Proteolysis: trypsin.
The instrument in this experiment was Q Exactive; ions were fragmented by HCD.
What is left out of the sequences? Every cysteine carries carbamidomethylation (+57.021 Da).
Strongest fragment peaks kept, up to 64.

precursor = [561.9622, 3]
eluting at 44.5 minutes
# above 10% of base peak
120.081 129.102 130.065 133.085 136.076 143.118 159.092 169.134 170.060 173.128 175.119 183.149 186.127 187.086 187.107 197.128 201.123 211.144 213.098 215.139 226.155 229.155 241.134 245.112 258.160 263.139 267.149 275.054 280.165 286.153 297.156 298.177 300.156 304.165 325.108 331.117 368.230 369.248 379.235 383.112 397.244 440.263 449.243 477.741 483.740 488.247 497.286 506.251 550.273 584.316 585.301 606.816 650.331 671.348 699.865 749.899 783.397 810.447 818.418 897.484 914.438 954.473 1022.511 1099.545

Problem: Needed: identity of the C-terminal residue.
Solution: Arginine [R].

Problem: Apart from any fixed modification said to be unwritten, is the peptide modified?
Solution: No.

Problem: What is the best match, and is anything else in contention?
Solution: {"WVVSISDSPKPPSER": 0.99}

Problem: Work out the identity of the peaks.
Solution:
- 159.092: immonium W
- 175.119: y1
- 258.160: a2
- 286.153: b2
- 304.165: y2
- 449.243: y8^2
- 488.247: y4
- 550.273: y10^2
- 585.301: y5
- 606.816: y11^2
- 650.331: y12^2
- 699.865: y13^2
- 810.447: y7
- 897.484: y8
- 1099.545: y10
Likely also present: VGFFSSGPPAR, 2+, precursor 561.29. Ions: y4 440.263, y5 497.286, y6 584.316, y7 671.348, y8 818.418, y10 1022.511